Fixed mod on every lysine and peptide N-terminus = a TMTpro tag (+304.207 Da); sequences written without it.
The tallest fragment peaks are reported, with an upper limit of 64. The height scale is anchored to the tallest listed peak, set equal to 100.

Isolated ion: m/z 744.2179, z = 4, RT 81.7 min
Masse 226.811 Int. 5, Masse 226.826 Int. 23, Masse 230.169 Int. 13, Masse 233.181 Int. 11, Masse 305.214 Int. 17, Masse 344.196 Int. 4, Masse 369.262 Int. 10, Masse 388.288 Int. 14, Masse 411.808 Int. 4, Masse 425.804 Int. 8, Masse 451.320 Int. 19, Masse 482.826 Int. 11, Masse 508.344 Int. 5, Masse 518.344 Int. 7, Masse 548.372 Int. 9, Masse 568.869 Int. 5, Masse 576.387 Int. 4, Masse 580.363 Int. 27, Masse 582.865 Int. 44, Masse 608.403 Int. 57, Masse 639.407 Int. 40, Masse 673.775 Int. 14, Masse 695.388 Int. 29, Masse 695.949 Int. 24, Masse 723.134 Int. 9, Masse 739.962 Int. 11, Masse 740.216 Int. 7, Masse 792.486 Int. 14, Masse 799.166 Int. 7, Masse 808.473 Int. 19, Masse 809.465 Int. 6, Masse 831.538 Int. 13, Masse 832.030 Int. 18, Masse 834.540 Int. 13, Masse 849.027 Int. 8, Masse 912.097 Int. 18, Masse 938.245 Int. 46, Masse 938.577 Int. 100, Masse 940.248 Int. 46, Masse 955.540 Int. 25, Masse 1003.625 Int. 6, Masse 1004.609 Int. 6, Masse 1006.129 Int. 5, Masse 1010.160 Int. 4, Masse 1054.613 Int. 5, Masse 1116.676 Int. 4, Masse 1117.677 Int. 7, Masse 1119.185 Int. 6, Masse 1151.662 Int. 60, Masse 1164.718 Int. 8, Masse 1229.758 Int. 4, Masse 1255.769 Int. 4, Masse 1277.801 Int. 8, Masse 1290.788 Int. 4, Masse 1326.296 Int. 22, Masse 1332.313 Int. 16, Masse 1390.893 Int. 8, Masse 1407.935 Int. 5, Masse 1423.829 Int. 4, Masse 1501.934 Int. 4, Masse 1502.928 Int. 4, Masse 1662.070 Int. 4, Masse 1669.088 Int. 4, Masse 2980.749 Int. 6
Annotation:
y1 451.320
y2 580.363
y3 695.388
y4 808.473
y5 955.540
y6 1054.613
y7 1151.662
y8++ 792.486
y9++ 849.027
b1++ 369.262
b2++ 425.804
b3++ 482.826
b4++ 518.344
b5 1164.718
b5++ 582.865
b6 1277.801
b6++ 639.407
b7 1390.893
b7++ 695.949
b8++ 912.097
b8+++ 608.403
b10++ 1010.160
b10+++ 673.775
prec-NH3++++ 739.962
int. PVF 344.196
tag ion 305.214
prec-NH3++++ M+1 740.216
Peptide candidates: {"KLNAEIIKPVFLDEK": 0.99}
Mods: only the fixed ones; Formula: C114[13C]28H237N23[15N]8O35; Calculated monoisotopic mass: 2972.8421 Da; Explained intensity: 52%; Cleavages seen: 14 of 14; Stretches of unproven order: none

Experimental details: Protease for the digest: trypsin. The data come from Orbitrap Fusion Lumos.